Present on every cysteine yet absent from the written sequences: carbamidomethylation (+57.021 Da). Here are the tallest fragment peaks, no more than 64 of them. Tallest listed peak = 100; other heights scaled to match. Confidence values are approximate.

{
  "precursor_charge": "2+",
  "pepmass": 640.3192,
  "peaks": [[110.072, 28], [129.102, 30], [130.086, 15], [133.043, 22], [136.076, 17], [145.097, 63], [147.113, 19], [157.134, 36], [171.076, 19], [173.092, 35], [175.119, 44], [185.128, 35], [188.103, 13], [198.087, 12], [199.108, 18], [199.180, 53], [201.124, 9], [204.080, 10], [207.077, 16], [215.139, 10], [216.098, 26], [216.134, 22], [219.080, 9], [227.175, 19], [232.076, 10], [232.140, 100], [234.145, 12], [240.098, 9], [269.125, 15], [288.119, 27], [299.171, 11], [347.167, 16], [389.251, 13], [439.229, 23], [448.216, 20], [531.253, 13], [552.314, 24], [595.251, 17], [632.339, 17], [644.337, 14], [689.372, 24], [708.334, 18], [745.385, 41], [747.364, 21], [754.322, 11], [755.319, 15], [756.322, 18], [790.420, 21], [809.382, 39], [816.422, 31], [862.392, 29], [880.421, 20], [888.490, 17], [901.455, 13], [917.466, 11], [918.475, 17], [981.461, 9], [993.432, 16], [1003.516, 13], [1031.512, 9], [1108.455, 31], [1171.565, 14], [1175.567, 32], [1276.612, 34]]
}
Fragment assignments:
y1: 175.119
y2: 232.140
y3: 347.167
y4: 448.216
y5: 595.251
y6: 708.334
y7: 809.382
y8: 880.421
y9: 981.461
b2: 185.128
b3: 299.171
y5-CH4SO: 531.253
y6-CH4SO: 644.337
y7-CH4SO: 745.385
y8-CH4SO: 816.422
y9-CH4SO: 917.466
y10-CH4SO: 1031.512
a2: 157.134
Top hit: LANTATLM(ox)TN(deam)GR
ID confidence: near certain, 99%
Elemental formula: C51H90N16O20S; Theoretical neutral mass: 1278.6238 Da; Share of listed intensity explained: 34%; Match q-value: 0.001; Observed mass: 1278.624 Da

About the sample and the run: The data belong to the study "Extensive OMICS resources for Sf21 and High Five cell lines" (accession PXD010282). The study's record names Spodoptera frugiperda and Trichoplusia ni. The sample: strain: Sf21; material: cells; extract: tryptic peptides, high pH reversed-phase prefractionated; method: MaxQuant Andromeda peak list, HCD FTMS. The proteins had been digested by trypsin. Note that fragments of known charge are reported as if singly charged.